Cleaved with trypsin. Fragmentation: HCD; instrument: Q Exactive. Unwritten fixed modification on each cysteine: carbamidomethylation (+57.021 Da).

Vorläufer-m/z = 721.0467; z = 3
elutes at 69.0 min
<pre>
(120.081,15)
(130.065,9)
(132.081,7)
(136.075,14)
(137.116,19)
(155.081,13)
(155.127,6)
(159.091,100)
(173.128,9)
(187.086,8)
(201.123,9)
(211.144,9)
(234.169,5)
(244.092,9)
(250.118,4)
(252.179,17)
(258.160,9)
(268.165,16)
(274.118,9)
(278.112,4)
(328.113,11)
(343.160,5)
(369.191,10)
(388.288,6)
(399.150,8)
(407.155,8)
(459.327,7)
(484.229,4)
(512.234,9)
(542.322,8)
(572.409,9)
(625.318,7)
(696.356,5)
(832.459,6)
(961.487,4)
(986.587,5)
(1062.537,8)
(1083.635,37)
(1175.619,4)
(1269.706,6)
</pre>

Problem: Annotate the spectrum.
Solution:
155.127: y1
252.179: y2
388.288: y3
459.327: y4
572.409: y5
986.587: y9
1083.635: y10
542.322: y10++
1269.706: y11
201.123: b2
137.116: y1-H2O
234.169: y2-H2O
369.191: b3-H2O
173.128: a2
244.092: int EN
250.118: int NY-CO
274.118: int SW
278.112: int NY
328.113: int PDD
343.160: int VEN
399.150: int PDDA
407.155: int ENY
512.234: int PDDAL
625.318: int PDDALL
136.075: immonium Y
159.091: immonium W

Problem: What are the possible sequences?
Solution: LSWVENYWPDDALLAK(+8)PK(+8) (99%)